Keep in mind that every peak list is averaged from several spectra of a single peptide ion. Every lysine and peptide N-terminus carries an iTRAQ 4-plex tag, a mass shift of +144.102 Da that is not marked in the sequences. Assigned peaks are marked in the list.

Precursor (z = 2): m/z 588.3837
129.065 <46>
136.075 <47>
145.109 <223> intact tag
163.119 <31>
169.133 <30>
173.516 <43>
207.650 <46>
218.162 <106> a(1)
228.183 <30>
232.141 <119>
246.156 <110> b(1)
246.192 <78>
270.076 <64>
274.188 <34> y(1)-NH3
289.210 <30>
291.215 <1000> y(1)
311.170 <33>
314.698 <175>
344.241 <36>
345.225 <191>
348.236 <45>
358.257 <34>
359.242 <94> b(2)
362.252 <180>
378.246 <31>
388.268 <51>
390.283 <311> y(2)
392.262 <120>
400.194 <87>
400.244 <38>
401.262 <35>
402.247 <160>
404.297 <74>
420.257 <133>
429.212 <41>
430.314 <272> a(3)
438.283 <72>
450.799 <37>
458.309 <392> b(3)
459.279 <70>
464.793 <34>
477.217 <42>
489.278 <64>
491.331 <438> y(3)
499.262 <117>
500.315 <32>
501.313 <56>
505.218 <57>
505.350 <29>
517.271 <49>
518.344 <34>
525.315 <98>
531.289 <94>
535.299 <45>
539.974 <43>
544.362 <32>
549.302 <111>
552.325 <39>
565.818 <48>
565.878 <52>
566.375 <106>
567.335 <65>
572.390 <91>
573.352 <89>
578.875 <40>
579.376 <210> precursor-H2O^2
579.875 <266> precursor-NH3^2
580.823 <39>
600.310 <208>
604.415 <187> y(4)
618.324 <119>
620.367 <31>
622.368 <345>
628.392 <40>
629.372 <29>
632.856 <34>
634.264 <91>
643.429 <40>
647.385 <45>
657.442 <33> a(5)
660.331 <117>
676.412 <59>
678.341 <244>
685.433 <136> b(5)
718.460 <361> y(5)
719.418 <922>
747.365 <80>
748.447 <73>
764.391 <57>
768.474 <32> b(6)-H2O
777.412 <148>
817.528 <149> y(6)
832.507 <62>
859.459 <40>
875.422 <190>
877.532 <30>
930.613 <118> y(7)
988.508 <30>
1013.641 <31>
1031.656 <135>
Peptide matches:
1) TLVNITVK (confident)
PTMs: only the fixed ones
Chemical formula: C48[13C]6H98N12[15N]2O14
Matched intensity: 39%

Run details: The biological material was derived from Plasmodium falciparum. Fragmentation was done with HCD.